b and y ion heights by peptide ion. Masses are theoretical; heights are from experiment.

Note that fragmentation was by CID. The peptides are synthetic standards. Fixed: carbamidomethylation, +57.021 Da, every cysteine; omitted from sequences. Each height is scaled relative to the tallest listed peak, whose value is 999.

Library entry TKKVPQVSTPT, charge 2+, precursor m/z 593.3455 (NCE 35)
217.1183; 301 [y2]
230.1499; 100 [b2]
318.1660; 28 [y3]
358.2449; 74 [b3]
391.2502; 5 [b7++]
405.1980; 21 [y4]
434.7662; 6 [b8++]
457.3133; 626 [b4]
485.2900; 103 [b9++]
504.2664; 70 [y5]
533.8164; 60 [b10++]
542.8217; 49 [y10++]
554.3661; 23 [b5]
632.3250; 15 [y6]
682.4246; 58 [b6]
729.3777; 999 [y7]
781.4930; 143 [b7]
828.4462; 133 [y8]
868.5251; 58 [b8]
956.5411; 243 [y9]
969.5728; 583 [b9]
1066.6255; 1 [b10]
1084.6361; 1 [y10]

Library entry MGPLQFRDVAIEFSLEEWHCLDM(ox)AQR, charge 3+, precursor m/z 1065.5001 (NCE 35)
318.6421; 2 [y5++]
374.2146; 13 [y3]
375.1842; 9 [y6++]
399.2061; 7 [b4]
455.1995; 9 [y7++]
473.2342; 14 [b8++]
521.2501; 49 [y4]
523.7289; 52 [y8++]
527.2646; 16 [b5]
558.2869; 22 [b10++]
616.7686; 46 [y9++]
636.2770; 23 [y5]
674.3331; 20 [b6]
679.3503; 21 [b12++]
681.2899; 19 [y10++]
749.3610; 45 [y6]
796.4005; 28 [b14++]
802.3532; 32 [y12++]
830.4341; 31 [b7]
909.3917; 118 [y7]
917.4638; 51 [b16++]
919.4034; 50 [y14++]
945.4611; 39 [b8]
981.9851; 44 [b17++]
1040.4668; 60 [y16++]
1044.5295; 999 [b9]
1046.4506; 164 [y8]
1075.0248; 13 [b18++]
1075.9854; 29 [y17++]
1115.5667; 107 [b10]
1125.5195; 43 [y18++]
1143.5542; 231 [b19++]
1223.5696; 49 [b20++]
1228.6506; 107 [b11]
1232.5299; 79 [y9]
1280.1116; 47 [b21++]
1334.6178; 48 [y21++]
1337.6251; 244 [b22++]
1357.6932; 56 [b12]
1361.5725; 44 [y10]
1398.6471; 21 [y22++]
1411.1428; 46 [b23++]
1446.6614; 49 [b24++]
1490.6151; 55 [y11]
1503.7155; 25 [y24++]
1504.7617; 38 [b13]
1510.6906; 61 [b25++]
1532.2262; 17 [y25++]
1591.7937; 35 [b14]
1603.6992; 17 [y12]
1690.7312; 12 [y13]
1704.8778; 9 [b15]
1833.9204; 18 [b16]
1837.7996; 8 [y14]
1962.9630; 21 [b17]
1966.8422; 2 [y15]

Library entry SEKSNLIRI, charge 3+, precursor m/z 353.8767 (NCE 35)
132.1019; 17 [y1]
173.0921; 1 [b3++]
201.1472; 48 [y3++]
216.6081; 3 [b4++]
217.0819; 119 [b2]
257.6892; 85 [y4++]
273.6295; 55 [b5++]
288.2030; 298 [y2]
314.7107; 12 [y5++]
330.1716; 156 [b6++]
345.1768; 28 [b3]
358.2267; 4 [y6++]
386.7136; 10 [b7++]
401.2871; 999 [y3]
422.2742; 549 [y7++]
432.2089; 15 [b4]
464.7642; 97 [b8++]
486.7955; 134 [y8++]
514.3712; 96 [y4]
546.2518; 184 [b5]
628.4141; 3 [y5]
659.3359; 66 [b6]
715.4461; 11 [y6]
772.4199; 1 [b7]

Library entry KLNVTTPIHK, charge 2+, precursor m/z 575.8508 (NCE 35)
242.1863; 114 [b2]
278.6763; 11 [b5++]
284.1717; 185 [y2]
298.1818; 23 [y5++]
329.2001; 16 [b6++]
356.2292; 44 [b3]
377.7265; 16 [b7++]
397.2558; 20 [y3]
398.2398; 31 [y7++]
434.2686; 15 [b8++]
455.2613; 265 [y8++]
455.2976; 265 [b4]
494.3085; 452 [y4]
502.7980; 894 [b9++]
511.8033; 999 [y9++]
556.3453; 109 [b5]
595.3562; 212 [y5]
657.3930; 182 [b6]
696.4039; 700 [y6]
754.4457; 21 [b7]
795.4723; 250 [y7]
867.5298; 837 [b8]
909.5153; 698 [y8]
1004.5887; 424 [b9]
1022.5993; 551 [y9]

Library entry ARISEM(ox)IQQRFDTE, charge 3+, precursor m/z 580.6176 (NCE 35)
171.1184; 1 [b3++]
228.1455; 7 [b2]
249.1081; 77 [y2]
279.1557; 1 [b5++]
334.1559; 5 [y5++]
341.2296; 6 [b3]
352.6734; 53 [b6++]
364.1351; 24 [y3]
398.1852; 13 [y6++]
409.2155; 133 [b7++]
428.2616; 11 [b4]
462.2145; 48 [y7++]
473.2448; 176 [b8++]
511.2035; 73 [y4]
518.7565; 35 [y8++]
537.2740; 78 [b9++]
557.3042; 26 [b5]
592.2742; 5 [y9++]
615.3246; 243 [b10++]
667.3046; 50 [y5]
688.8588; 175 [b11++]
700.3115; 5 [y11++]
704.3396; 154 [b6]
746.3723; 717 [b12++]
756.8536; 6 [y12++]
795.3632; 127 [y6]
796.8961; 999 [b13++]
817.4236; 69 [b7]
923.4218; 53 [y7]
945.4822; 19 [b8]
1036.5059; 8 [y8]
1073.5408; 1 [b9]

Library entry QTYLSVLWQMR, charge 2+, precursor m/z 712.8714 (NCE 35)
230.1135; 34 [b2]
306.1594; 128 [y2]
367.1943; 7 [y5++]
393.1768; 85 [b3]
434.2180; 454 [y3]
460.2446; 30 [y7++]
506.2609; 119 [b4]
516.7866; 28 [y8++]
593.2930; 39 [b5]
598.3182; 65 [y9++]
620.2973; 999 [y4]
648.8421; 59 [y10++]
692.3614; 107 [b6]
733.3814; 889 [y5]
805.4454; 179 [b7]
832.4498; 337 [y6]
919.4818; 677 [y7]
991.5247; 107 [b8]
1032.5659; 231 [y8]
1119.5834; 56 [b9]
1195.6293; 209 [y9]
1250.6238; 99 [b10]
1296.6769; 12 [y10]

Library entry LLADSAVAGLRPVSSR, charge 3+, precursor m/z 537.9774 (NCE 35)
175.0951; 1 [y3++]
175.1190; 1 [y1]
224.6293; 1 [y4++]
227.1754; 73 [b2]
262.1510; 2 [y2]
273.1557; 3 [y5++]
298.2125; 12 [b3]
349.1830; 2 [y3]
351.2063; 6 [y6++]
407.7483; 3 [y7++]
413.2395; 10 [b4]
436.2591; 20 [y8++]
448.2514; 2 [y4]
471.7776; 25 [y9++]
500.2715; 17 [b5]
521.3118; 42 [y10++]
545.3042; 24 [y5]
556.8304; 19 [y11++]
571.3086; 8 [b6]
582.8404; 1 [b12++]
600.3464; 39 [y12++]
632.3746; 1 [b13++]
657.8599; 73 [y13++]
670.3770; 6 [b7]
675.8906; 3 [b14++]
693.3784; 999 [y14++]
701.4053; 1 [y6]
719.4066; 1 [b15++]
741.4141; 11 [b8]
749.9205; 64 [y15++]
798.4356; 1 [b9]
814.4894; 1 [y7]
871.5108; 1 [y8]
911.5197; 2 [b10]
942.5479; 1 [y9]
1067.6207; 1 [b11]

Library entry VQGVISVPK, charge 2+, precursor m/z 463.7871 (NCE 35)
147.1128; 5 [y1]
228.1343; 324 [b2]
244.1656; 114 [y2]
272.1787; 1 [y5++]
285.1557; 49 [b3]
343.2340; 25 [y3]
350.2236; 2 [y7++]
384.2242; 71 [b4]
414.2529; 150 [y8++]
430.2660; 75 [y4]
497.3082; 20 [b5]
543.3501; 190 [y5]
584.3402; 11 [b6]
642.4185; 44 [y6]
683.4086; 38 [b7]
699.4399; 999 [y7]
780.4614; 3 [b8]
827.4985; 25 [y8]

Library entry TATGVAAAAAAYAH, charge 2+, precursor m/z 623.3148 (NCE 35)
227.1139; 48 [y2]
274.1397; 24 [b3]
331.1612; 23 [b4]
373.1850; 3 [y8++]
390.1772; 551 [y3]
408.7036; 4 [y9++]
430.2296; 274 [b5]
458.2378; 10 [y10++]
461.2143; 544 [y4]
501.2667; 158 [b6]
532.2514; 605 [y5]
537.2723; 223 [y12++]
572.3038; 183 [b7]
603.2885; 447 [y6]
643.3409; 222 [b8]
674.3256; 516 [y7]
714.3781; 314 [b9]
745.3628; 579 [y8]
785.4152; 317 [b10]
816.3999; 999 [y9]
856.4523; 436 [b11]
915.4683; 74 [y10]
972.4897; 139 [y11]
1019.5156; 49 [b12]
1073.5375; 115 [y12]
1090.5527; 35 [b13]
1144.5746; 1 [y13]

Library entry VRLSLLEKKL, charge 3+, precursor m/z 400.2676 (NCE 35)
128.5920; 3 [b2++]
130.6021; 19 [y2++]
132.1019; 52 [y1]
185.1341; 5 [b3++]
194.6496; 57 [y3++]
228.6501; 39 [b4++]
256.1768; 35 [b2]
259.1708; 34 [y4++]
260.1969; 170 [y2]
285.1921; 51 [b5++]
341.7342; 38 [b6++]
369.2609; 55 [b3]
372.2549; 50 [y6++]
388.2918; 365 [y3]
415.7709; 8 [y7++]
456.2929; 376 [b4]
470.3029; 24 [b8++]
472.3130; 42 [y8++]
517.3344; 581 [y4]
534.3504; 420 [b9++]
550.3635; 24 [y9++]
569.3770; 999 [b5]
630.4185; 262 [y5]
682.4610; 135 [b6]
743.5026; 11 [y6]
811.5036; 148 [b7]
830.5346; 6 [y7]
939.5986; 95 [b8]
943.6187; 1 [y8]